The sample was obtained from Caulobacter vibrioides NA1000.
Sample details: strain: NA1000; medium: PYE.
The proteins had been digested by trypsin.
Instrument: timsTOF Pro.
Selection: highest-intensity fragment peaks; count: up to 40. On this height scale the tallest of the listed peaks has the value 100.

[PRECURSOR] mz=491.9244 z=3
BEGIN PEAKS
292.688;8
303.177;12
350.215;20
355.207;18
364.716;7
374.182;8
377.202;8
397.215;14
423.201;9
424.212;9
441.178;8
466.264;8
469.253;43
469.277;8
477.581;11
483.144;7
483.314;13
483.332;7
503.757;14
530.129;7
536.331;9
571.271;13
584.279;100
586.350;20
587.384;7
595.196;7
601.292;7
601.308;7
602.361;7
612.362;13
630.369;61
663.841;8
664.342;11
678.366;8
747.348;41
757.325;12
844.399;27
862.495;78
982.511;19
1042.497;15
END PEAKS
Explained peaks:
m/z 469.253: y3
m/z 584.279: y4
m/z 747.348: y5
m/z 374.182: y5++
m/z 844.399: y6
m/z 1042.497: y8
m/z 663.841: y10++
m/z 630.369: b5
m/z 612.362: b5-H2O
m/z 355.207: b6-H2O++
m/z 664.342: y10++ M+1
Likeliest peptide: FKRPTPYDFFR
Est. probability: 0.99
Not ruled out: none close
Mods: none
Share of listed intensity explained: 49%
Cleavages seen: 6 of 10
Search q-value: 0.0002
Species: Caulobacter vibrioides
Observed mass: 1472.751 Da
Residues the ladder does not order: K2-R3, P4-T5, F9-R11